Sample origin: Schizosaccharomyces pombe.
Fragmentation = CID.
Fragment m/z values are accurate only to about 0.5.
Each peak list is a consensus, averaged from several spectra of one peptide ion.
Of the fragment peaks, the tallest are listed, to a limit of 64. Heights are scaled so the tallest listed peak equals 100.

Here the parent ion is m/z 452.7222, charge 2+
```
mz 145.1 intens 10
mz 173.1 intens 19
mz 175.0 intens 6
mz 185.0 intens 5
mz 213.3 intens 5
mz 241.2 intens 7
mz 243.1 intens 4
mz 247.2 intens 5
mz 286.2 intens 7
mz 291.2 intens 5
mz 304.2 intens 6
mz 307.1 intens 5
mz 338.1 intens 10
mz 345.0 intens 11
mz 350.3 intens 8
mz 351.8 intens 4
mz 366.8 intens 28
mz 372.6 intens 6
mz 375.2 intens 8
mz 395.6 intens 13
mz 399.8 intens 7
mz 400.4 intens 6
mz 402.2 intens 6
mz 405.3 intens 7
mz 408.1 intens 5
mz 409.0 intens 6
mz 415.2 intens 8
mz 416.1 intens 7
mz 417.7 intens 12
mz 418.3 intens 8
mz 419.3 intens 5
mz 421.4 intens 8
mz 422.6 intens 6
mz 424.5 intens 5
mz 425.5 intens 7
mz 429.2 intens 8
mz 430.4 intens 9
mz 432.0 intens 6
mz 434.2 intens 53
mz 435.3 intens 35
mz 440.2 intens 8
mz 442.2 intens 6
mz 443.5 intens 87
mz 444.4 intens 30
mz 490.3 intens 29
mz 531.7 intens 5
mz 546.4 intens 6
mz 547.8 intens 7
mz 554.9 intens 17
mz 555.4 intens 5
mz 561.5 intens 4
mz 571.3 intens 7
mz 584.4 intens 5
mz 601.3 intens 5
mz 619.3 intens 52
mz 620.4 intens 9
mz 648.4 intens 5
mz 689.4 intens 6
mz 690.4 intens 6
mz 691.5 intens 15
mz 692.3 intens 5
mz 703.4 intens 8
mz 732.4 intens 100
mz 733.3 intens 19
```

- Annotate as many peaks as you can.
  145.1,a(2)+
173.1,b(2)+
304.2,y(2)+
366.8,y(6)++
375.2,y(3)+
415.2,b(4)+
443.5,parent-H2O++
490.3,y(4)+
619.3,y(5)+
620.4,y(5)+ M+1
732.4,y(6)+
733.3,y(6)+ M+1

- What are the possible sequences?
  1. TALEDAER, 0.99